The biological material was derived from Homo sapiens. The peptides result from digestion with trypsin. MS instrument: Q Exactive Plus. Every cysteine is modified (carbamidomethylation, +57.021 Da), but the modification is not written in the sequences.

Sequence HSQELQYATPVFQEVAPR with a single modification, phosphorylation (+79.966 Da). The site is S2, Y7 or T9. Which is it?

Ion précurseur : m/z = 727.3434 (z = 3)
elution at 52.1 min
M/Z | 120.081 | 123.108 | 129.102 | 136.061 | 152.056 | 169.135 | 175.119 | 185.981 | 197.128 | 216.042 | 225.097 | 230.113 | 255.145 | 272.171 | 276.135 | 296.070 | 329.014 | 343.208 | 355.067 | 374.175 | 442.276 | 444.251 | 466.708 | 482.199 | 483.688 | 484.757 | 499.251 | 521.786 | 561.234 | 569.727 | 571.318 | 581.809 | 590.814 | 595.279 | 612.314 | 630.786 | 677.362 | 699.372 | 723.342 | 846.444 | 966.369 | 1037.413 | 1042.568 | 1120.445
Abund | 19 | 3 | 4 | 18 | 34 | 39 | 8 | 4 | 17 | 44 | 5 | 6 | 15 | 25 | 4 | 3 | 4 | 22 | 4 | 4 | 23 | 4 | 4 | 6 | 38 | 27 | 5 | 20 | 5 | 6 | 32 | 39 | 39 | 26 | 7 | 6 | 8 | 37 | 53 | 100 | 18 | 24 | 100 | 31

The peptide is HSQELQY(ph)ATPVFQEVAPR; the site is Y7. Ion(s) b7²⁺ at 483.688, b7 at 966.369 and b8 at 1037.413: match for Y7, no match for T9. On the basis of b4 at 482.199, b5 at 595.279 and b6 at 723.342, the site that fits is Y7, not S2.

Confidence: confident
Fragment matches: 120.081: immonium F; 169.135: int. PV-CO; 175.119: y1; 197.128: int. PV; 216.042: immonium Y(ph); 225.097: b2; 255.145: y2-NH3; 272.171: y2; 276.135: int. FQ; 343.208: y3; 442.276: y4; 482.199: b4; 483.688: b7²⁺; 499.251: int. QELQ; 521.786: y9²⁺; 569.727: b9²⁺; 571.318: y5; 595.279: b5; 699.372: y6; 723.342: b6; 846.444: y7; 966.369: b7; 1037.413: b8; 1042.568: y9; 1120.445: b9-H2O